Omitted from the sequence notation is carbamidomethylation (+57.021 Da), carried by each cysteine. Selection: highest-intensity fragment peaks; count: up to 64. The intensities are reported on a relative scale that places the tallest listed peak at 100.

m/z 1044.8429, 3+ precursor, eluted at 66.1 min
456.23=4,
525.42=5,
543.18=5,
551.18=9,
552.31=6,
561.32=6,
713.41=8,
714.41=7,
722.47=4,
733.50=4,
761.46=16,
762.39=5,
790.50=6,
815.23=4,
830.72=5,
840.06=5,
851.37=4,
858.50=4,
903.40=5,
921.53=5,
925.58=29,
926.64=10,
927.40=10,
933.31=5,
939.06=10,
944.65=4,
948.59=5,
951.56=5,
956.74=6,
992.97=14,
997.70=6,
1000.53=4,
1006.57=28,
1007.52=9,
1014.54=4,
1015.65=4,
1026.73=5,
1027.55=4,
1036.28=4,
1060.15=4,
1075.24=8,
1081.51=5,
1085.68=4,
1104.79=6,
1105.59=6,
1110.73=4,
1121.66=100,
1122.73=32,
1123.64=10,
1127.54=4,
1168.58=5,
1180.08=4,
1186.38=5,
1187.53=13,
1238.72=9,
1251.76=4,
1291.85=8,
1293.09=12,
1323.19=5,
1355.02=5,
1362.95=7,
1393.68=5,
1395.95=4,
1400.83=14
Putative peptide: FWGCPIPIIHCQACGDVPVPDEQLPVK [good, 90%]
Modifications: only the fixed ones
Elemental formula: C141H214N36O39S3
Monoisotopic mass: 3131.5031 Da
Bonds covered: 7 of 26
Precursor neutral mass: 3131.507 Da
Residues whose order the peaks leave open: F1-C4, P5-I6, I9-V17, P18-V19, P20-D21, E22-K27
Peaks accounted for:
551.18  b4
561.32  y10²⁺
713.41  y6
761.46  b6
762.39  b6+i
858.50  b7
925.58  y8
926.64  y8+i
1006.57  b17²⁺ or y9-H2O
1081.51  y19²⁺
1121.66  y10
1122.73  y10+i
1291.85  y23²⁺

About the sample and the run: Sample origin: Cutibacterium granulosum DSM 20700. The digestion used trypsin. Fragment spectra were generated by CID and measured on Orbitrap Fusion Lumos. The fragment scans are low resolution (about ±0.5 m/z).